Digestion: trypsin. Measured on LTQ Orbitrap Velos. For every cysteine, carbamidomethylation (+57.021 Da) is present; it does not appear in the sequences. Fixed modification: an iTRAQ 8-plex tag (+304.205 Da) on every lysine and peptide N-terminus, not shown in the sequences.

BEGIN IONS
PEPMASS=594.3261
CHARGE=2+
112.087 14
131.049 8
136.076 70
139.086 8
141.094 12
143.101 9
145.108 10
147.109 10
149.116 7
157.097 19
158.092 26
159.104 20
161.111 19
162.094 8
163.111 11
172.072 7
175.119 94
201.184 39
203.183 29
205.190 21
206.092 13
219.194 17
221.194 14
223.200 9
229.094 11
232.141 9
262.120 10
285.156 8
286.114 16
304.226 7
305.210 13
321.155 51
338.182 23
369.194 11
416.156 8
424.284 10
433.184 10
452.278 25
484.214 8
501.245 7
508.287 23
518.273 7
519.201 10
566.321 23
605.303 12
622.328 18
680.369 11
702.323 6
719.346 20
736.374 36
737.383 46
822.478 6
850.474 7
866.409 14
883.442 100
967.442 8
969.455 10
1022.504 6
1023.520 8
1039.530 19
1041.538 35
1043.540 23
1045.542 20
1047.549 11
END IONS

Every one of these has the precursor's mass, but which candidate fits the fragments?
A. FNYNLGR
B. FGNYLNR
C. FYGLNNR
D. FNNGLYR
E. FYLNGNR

Option D, FNNGLYR. Matched fragment ions of the b and y series: 6 for A, 3 for B, 3 for C, 10 for D and 3 for E.

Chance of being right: 99%
Peak labels:
175.12,y1
136.08,imm(Y)
321.16,y2-NH3
737.38,b4
736.37,y6
158.09,y1-NH3
452.28,b1
566.32,b2
338.18,y2
508.29,y4
719.35,y6-NH3
622.33,y5
286.11,int. NNG
112.09,imm(R-NH3)
305.21,whole tag
605.30,y5-NH3
680.37,b3
229.09,int. NN
424.28,a1
285.16,int. NGL
850.47,b5
172.07,int. NG
822.48,a5